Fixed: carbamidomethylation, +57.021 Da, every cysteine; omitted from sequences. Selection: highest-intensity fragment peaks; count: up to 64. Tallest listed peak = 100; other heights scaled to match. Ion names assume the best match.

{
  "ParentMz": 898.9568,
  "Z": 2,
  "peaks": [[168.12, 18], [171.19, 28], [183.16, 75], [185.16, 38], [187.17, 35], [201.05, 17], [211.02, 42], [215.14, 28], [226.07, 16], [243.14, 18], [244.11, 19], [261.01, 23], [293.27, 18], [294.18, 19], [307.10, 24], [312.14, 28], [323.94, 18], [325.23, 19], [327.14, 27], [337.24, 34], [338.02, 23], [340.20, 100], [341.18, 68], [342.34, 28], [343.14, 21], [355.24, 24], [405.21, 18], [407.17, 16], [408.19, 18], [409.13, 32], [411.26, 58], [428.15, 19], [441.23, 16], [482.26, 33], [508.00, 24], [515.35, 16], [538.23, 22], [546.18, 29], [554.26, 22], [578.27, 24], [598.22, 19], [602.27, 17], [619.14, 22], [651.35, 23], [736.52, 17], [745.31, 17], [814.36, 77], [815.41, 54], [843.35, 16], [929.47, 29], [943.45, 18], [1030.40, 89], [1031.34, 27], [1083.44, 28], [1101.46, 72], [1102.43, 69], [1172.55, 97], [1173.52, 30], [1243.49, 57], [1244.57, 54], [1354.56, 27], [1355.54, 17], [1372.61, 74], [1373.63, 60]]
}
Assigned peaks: y10 = 1172.55, y8 = 1030.40, y6 = 814.36, y12 = 1372.61, y9 = 1101.46, y12 isotope = 1373.63, y11 = 1243.49, y11 isotope = 1244.57, a2 = 187.17, y3 = 409.13, y10 isotope = 1173.52, y7 = 929.47, y9-18 = 1083.44, b2 = 215.14, b3 = 312.14, y8 isotope = 1031.34, y12-18 = 1354.56, y5 = 651.35, b5 = 554.26, y4 = 538.23, b3-18 = 294.18, b4-18 = 407.17
Ranked matches:
- ITPLEAAATDYLESFR, 99%
Modified residues: none | Elemental formula: C81H125N19O27 | Calculated mass: 1795.8992 Da | Precursor mass error: -0.1 ppm | From protein: Dihydroorotate dehydrogenase (quinone) (pyrD, Q113R9) | Taxon: Trichodesmium erythraeum | Order not shown by the fragments: I1-T2, S14-R16

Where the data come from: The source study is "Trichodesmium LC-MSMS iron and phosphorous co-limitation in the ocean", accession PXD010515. The biological material was derived from Trichodesmium erythraeum IMS101. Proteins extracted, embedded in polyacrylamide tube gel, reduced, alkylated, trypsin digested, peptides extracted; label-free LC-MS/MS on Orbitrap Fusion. Experimental condition: strain: IMS101. The enzyme used for digestion was trypsin. Spectrometer: Orbitrap Fusion. Fragment m/z values are accurate only to about 0.5.